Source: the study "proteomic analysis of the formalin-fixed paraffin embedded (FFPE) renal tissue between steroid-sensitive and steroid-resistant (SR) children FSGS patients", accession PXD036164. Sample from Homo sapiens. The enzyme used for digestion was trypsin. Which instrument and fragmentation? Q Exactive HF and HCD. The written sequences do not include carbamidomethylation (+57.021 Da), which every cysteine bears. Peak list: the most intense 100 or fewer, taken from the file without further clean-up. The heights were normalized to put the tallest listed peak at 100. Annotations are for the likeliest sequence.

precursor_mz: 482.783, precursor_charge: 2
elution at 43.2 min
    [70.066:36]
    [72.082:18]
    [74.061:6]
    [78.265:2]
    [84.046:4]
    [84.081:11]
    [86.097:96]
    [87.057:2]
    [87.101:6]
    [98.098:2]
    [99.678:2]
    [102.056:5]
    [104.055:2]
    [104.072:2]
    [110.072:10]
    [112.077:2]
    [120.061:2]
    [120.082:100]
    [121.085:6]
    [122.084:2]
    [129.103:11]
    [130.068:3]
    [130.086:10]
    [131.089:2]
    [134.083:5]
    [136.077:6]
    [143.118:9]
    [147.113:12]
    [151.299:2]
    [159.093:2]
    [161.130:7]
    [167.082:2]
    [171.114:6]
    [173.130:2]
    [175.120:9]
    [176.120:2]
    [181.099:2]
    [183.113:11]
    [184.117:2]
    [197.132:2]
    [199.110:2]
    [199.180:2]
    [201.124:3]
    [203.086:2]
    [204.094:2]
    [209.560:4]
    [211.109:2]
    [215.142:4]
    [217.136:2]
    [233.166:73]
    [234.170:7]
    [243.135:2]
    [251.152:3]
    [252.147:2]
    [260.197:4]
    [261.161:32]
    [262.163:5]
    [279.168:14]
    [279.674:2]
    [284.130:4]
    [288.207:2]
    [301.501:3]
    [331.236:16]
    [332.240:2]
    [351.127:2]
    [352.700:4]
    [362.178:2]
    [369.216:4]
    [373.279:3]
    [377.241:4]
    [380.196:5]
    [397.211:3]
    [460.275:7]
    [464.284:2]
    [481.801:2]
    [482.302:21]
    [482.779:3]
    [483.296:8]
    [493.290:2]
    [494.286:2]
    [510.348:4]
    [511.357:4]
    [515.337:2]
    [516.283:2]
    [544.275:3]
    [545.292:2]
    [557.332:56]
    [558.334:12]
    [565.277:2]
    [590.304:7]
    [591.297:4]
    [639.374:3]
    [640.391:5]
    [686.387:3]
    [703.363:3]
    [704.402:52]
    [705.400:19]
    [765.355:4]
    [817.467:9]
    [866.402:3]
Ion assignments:
120.082  imm F
86.097  imm L/I
233.166  a2+
557.332  y5+
704.402  y6+
70.066  imm P
261.161  b2+
705.400  y6+ isotope
279.168  y5++
558.334  y5+ isotope
147.113  y1+
129.103  y1-H2O+
84.081  imm K-NH3
130.086  y1-NH3+
143.118  internal GI-CO
817.467  y7+
234.170  a2+ isotope
460.275  y4+
121.085  imm F isotope
171.114  internal GI
87.101  imm L/I isotope
262.163  b2+ isotope
352.700  y6++
260.197  y2+
482.779  prec++
686.387  y6-H2O+
131.089  y1-NH3+ isotope
Likeliest peptide: FLFPE(me)GIK, probability 30%